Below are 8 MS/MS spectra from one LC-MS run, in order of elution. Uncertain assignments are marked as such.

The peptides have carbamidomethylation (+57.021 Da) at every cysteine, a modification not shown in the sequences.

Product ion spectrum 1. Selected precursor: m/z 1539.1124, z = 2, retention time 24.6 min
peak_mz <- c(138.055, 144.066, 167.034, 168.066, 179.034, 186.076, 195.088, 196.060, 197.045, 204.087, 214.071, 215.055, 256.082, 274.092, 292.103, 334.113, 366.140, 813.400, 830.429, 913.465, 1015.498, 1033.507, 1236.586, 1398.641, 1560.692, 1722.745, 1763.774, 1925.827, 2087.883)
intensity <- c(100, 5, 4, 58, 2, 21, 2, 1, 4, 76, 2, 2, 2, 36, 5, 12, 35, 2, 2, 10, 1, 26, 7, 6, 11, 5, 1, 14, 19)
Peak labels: none made
Best hit: no confident match

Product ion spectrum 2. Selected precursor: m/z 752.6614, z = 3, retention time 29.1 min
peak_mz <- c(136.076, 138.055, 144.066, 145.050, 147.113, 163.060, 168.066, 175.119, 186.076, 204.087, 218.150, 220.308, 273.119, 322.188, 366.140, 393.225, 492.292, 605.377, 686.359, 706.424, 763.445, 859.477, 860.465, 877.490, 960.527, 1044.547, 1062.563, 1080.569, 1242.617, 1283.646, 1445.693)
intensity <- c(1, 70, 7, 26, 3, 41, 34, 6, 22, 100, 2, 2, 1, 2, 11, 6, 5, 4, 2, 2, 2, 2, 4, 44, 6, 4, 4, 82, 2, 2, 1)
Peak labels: y1+ = 175.119, y2+ = 322.188, y3+ = 393.225, y4+ = 492.292, y5+ = 605.377, y6+ = 706.424, y7+ = 763.445, b3+ = 273.119, HexNAc fragment = 138.055, HexNAc fragment = 144.066, HexNAc-2H2O = 168.066, HexNAc-H2O = 186.076, HexNAc = 204.087, HexHexNAc = 366.140, Y0+ = 877.490, Y1+ = 1080.569, Y2+ = 1283.646, Y3+ = 1445.693
Best hit: N[Glycan:HexNAc2Hex6]GTLVAFR
Match confidence: 0.90

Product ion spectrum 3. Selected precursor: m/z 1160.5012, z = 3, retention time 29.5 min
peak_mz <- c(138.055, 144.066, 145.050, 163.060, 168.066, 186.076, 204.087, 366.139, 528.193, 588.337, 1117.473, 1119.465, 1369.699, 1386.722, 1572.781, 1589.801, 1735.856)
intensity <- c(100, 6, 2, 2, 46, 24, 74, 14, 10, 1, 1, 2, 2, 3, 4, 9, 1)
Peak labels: none made
Best hit: unknown

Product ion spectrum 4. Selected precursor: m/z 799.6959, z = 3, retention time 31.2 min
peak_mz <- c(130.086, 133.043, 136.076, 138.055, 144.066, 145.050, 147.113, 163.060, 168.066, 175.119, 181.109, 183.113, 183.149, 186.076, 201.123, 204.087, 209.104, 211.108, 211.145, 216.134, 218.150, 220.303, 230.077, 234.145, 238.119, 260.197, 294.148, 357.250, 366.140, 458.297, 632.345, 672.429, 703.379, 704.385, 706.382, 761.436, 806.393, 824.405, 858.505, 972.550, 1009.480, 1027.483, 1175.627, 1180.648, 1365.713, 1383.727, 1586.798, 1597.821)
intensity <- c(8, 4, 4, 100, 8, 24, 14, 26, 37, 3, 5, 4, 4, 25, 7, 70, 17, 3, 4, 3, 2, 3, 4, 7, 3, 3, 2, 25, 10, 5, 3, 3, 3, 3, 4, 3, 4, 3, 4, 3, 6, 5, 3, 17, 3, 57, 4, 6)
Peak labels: y1+ = 147.113, y2+ = 260.197, y3+ = 357.250, y4+ = 458.297, y6+ = 672.429, y7+ = 858.505, y8+ = 972.550, b2+ = 209.104, b7+ = 824.405, y1-NH3+ = 130.086, b7-H2O+ = 806.393, a2+ = 181.109, HexNAc fragment = 138.055, HexNAc fragment = 144.066, HexNAc-2H2O = 168.066, HexNAc-H2O = 186.076, HexNAc = 204.087, HexHexNAc = 366.140, Y0+ = 1180.648, Y1+ = 1383.727, Y2+ = 1586.798, PL-CO internal = 183.149, PL internal = 211.145
Best hit: HAN[Glycan:HexNAc2Hex5]WTLTPLK
Match confidence: 0.90

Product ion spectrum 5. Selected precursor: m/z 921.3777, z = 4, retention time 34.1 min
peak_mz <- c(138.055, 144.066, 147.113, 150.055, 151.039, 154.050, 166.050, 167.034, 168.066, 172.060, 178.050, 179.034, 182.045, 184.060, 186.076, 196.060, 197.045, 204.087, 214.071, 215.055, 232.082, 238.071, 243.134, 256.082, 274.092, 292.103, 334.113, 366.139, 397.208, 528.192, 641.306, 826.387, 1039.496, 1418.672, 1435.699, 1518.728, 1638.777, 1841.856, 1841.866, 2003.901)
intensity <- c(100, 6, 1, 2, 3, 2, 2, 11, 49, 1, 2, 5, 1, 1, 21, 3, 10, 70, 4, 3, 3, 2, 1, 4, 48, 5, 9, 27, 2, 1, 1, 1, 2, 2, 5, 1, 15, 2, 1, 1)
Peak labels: y1+ = 147.113, y3+ = 397.208, b2+ = 243.134, b5+ = 641.306, b7+ = 826.387, b9+ = 1039.496, HexNAc fragment = 138.055, HexNAc fragment = 144.066, HexNAc-2H2O = 168.066, HexNAc-H2O = 186.076, HexNAc = 204.087, NeuAc-H2O = 274.092, NeuAc = 292.103, HexHexNAc = 366.139, Hex2HexNAc = 528.192, Y0+ = 1435.699, Y1+ = 1638.777, Y2+ = 1841.856, Y3+ = 2003.901
Best hit: IEFNHNAN[Glycan:HexNAc5Hex4NeuAc2]VSYK as its M+1 isotope
Match confidence: 0.90

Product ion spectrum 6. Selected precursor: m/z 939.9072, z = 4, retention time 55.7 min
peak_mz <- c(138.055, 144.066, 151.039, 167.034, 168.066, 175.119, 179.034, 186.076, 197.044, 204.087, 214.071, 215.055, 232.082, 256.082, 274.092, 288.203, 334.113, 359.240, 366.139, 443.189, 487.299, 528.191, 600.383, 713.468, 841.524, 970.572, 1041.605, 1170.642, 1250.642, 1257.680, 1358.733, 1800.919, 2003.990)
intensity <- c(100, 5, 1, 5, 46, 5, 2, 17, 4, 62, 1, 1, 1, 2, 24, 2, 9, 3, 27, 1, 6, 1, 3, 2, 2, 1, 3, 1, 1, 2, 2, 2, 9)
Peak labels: y1+ = 175.119, y2+ = 288.203, y3+ = 359.240, y4+ = 487.299, y5+ = 600.383, y6+ = 713.468, y7+ = 841.524, y8+ = 970.572, y9+ = 1041.605, y10+ = 1170.642, y11+ = 1257.680, y12+ = 1358.733, b4+ = 443.189, HexNAc fragment = 138.055, HexNAc fragment = 144.066, HexNAc-2H2O = 168.066, HexNAc-H2O = 186.076, HexNAc = 204.087, HexHexNAc = 366.139, Hex2HexNAc = 528.191, Y0+ = 1800.919, Y1+ = 2003.990
Best hit: AENQTSEAEQLIQAIR carrying about 1956 Da of N-glycan of unsettled composition
Match confidence: 0.90

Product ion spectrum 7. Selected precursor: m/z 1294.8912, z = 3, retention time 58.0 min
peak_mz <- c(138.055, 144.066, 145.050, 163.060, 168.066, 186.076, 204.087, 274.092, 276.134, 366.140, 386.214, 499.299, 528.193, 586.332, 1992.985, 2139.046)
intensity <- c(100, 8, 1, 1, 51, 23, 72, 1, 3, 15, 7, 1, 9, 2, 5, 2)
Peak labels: y3+ = 386.214, y4+ = 499.299, y5+ = 586.332, b3+ = 276.134, HexNAc fragment = 138.055, HexNAc fragment = 144.066, HexNAc-2H2O = 168.066, HexNAc-H2O = 186.076, HexNAc = 204.087, HexHexNAc = 366.140, Hex2HexNAc = 528.193, Y1+ = 1992.985, Y1+Fuc+ = 2139.046
Best hit: GAFFPLAEAN[Glycan:HexNAc4Hex7Fuc1]WSLPNR
Match confidence: 0.90

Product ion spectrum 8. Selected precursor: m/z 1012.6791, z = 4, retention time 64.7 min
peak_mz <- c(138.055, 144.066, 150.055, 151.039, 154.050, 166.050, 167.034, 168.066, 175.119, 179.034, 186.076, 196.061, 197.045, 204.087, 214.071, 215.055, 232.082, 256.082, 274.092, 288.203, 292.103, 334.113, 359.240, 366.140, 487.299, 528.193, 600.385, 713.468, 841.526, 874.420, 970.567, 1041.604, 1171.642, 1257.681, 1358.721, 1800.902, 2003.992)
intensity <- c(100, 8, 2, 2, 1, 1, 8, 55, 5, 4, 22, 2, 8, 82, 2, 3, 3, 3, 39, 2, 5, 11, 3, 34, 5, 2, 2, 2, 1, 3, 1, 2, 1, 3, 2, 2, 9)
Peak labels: y1+ = 175.119, y2+ = 288.203, y3+ = 359.240, y4+ = 487.299, y5+ = 600.385, y6+ = 713.468, y7+ = 841.526, y8+ = 970.567, y9+ = 1041.604, y11+ = 1257.681, y12+ = 1358.721, HexNAc fragment = 138.055, HexNAc fragment = 144.066, HexNAc-2H2O = 168.066, HexNAc-H2O = 186.076, HexNAc = 204.087, NeuAc-H2O = 274.092, NeuAc = 292.103, HexHexNAc = 366.140, Hex2HexNAc = 528.193, Y0+ = 1800.902, Y1+ = 2003.992
Best hit: AEN[Glycan:HexNAc5Hex4NeuAc2]QTSEAEQLIQAIR as its M+1 isotope
Match confidence: 0.90

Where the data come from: organism=Equus caballus. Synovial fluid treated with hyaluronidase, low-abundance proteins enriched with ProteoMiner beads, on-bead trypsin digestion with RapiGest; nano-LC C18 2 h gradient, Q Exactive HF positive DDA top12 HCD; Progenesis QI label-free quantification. Enzyme used for proteolysis: trypsin.